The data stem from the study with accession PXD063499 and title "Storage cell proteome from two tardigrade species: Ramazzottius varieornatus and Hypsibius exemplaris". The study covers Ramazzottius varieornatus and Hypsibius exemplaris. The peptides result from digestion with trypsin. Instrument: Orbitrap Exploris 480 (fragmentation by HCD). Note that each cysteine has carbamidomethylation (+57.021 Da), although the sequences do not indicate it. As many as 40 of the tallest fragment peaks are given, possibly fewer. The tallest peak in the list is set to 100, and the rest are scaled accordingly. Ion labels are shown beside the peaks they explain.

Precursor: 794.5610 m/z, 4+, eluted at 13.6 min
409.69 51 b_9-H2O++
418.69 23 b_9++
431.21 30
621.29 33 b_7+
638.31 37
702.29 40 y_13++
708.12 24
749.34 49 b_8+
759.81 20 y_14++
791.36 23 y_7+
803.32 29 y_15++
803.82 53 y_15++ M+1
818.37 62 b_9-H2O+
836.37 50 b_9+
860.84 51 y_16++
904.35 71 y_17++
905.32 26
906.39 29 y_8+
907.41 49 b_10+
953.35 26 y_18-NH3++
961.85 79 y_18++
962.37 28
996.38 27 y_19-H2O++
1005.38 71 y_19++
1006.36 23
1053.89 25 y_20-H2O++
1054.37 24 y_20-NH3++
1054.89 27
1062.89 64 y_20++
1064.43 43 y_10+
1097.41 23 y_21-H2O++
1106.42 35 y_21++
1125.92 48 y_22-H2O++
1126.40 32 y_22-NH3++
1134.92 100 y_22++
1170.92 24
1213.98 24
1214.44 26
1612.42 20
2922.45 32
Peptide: KSSSSSGQSAGSDSDSDSDSDHSADDSQDQAK (confidence 99%)
Mods: none; Precursor mass error: -2.0 ppm; Explained intensity: 79%; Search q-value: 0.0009; Precursor neutral mass: 3174.215 Da; Residues the ladder does not order: K1-G7, S20-H22, S23-A24, D26-K32